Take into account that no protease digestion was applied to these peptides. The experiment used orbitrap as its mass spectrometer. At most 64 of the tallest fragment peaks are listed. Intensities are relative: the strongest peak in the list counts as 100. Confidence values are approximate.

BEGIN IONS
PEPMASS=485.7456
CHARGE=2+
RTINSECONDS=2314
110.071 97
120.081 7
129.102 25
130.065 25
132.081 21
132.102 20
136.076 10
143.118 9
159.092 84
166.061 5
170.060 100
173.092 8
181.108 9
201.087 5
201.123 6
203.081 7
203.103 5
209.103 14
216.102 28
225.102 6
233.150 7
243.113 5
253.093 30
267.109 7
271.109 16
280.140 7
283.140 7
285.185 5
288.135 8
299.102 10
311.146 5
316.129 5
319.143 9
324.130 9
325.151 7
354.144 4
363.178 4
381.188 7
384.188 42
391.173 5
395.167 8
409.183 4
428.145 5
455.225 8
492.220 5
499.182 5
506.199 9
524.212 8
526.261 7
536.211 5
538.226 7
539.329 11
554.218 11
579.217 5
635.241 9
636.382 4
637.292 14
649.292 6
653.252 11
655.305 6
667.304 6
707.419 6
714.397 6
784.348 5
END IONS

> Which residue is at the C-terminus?
That is leucine or isoleucine (L/I).

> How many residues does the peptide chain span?
9 residues.

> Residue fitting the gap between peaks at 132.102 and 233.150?
With a residue mass of 101.048, threonine (T) matches the gap of 101.048.

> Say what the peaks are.
132.102: y1, 233.150: y2, 201.087: b2, 554.218: b5, 667.304: b6, 536.211: b5-H2O, 649.292: b6-H2O, 325.151: b6-H2O++, 173.092: a2, 110.071: imm H

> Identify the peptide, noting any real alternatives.
AEEHSIATL
Conf.: 99%